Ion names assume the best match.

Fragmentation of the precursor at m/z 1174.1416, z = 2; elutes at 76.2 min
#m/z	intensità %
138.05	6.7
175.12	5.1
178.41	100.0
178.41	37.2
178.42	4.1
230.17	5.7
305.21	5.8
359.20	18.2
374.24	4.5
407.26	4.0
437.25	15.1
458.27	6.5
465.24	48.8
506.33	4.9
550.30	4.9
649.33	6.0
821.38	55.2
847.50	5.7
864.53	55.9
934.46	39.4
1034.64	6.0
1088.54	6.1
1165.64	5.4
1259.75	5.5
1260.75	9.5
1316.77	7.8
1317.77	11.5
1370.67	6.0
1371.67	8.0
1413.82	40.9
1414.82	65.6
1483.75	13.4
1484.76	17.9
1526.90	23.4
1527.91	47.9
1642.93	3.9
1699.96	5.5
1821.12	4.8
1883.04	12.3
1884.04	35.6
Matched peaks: 1414.82 is y_15+ M+1; 864.53 is y_8+; 821.38 is b_5+; 465.24 is b_1+; 1413.82 is y_15+; 934.46 is b_6+; 1526.90 is y_16+; 359.20 is y_3+; 1484.76 is b_13+ M+1; 437.25 is a_1+; 1483.75 is b_13+; 1883.04 is y_20+; 1317.77 is y_14+ M+1; 1371.67 is b_12+ M+1; 1316.77 is y_14+; 458.27 is y_4+; 1088.54 is b_8+; 649.33 is b_3+; 1034.64 is y_10+; 1370.67 is b_12+; 305.21 is cleaved tag; 847.50 is y_8-NH3+; 1259.75 is y_13+; 1165.64 is prec-NH3++; 175.12 is y_1+; 506.33 is int. PPLVV; 407.26 is int. PPLV
Sequence: [TMTpro]-C[Carbamidomethyl]PSGDLPGPGAGIPPLVVPSR (confident, 99%)
Modified residues: a TMTpro tag on the N-terminus and carbamidomethylation on C1 | Calculated monoisotopic mass: 2346.2690 Da | Intensity explained: 65% | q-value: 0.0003 | Protein: Disintegrin and metalloproteinase domain-containing protein 15 (ADAM15, Q13444) | Residues: 830-850 | Organism: Homo sapiens | Residues the ladder does not order: P2-S3, G4-D5, P9-A11, P14-V17, P19-S20

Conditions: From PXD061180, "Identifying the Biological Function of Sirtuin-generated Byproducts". Origin (species): Homo sapiens. The sample: strain: HCT116; material: cell lysate; extract: soluble fraction after 48-58 °C heat gradient; multiplexed treatments: water control, O-acetyl-ADP-ribose, ADP-ribose, nicotinamide, NAD, AMP (1 mM each). The digesting enzyme was trypsin. MS2 spectra: HCD, acquired on Orbitrap Fusion Lumos.